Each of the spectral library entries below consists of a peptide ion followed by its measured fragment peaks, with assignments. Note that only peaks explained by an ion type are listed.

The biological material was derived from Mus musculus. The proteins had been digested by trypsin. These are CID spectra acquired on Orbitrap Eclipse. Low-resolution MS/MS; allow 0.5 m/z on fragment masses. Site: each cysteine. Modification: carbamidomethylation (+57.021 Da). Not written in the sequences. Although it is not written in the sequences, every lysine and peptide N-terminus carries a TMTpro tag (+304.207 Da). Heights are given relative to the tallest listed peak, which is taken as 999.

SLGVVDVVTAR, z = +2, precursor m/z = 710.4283
392.01 116 b1
505.19 88 b2
545.30 935 y5
562.18 102 b3
660.14 105 y6
661.30 166 b4
759.49 78 y7
875.48 999 b6
974.53 117 b7
1028.70 246 y10
1055.55 64 b8-H2O
1073.59 288 b8
Certainty: almost certain

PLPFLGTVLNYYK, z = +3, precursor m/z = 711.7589
451.53 244 y1
502.97 24 y5++
507.08 87 b7-H2O++
515.89 76 b7++
556.64 439 b8-H2O++
565.63 163 b8++
614.69 450 y2
622.23 207 b9++
760.79 999 b11++
777.31 69 y3
778.43 43 y3 M+1
842.42 189 b12++
874.39 36 y4-NH3
875.42 23 y4-NH3 M+1
891.41 88 y4
892.42 52 y4 M+1
987.51 49 y5-NH3
988.70 38 y5-NH3 M+1
1004.52 54 y5
1005.57 38 y5 M+1
1030.63 12 b7
1129.72 31 b8
1130.70 19 b8 M+1
1242.79 13 b9
Certainty: almost certain

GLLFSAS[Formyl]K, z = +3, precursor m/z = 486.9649
362.23 89 b1
411.80 695 b5++
447.39 999 a2 or b6++
451.34 201 y1
452.22 38 y1 M+1
504.72 105 b7++
566.49 467 y2
619.33 41 y3-H2O
637.46 266 y3
822.41 43 b5
Certainty: highly likely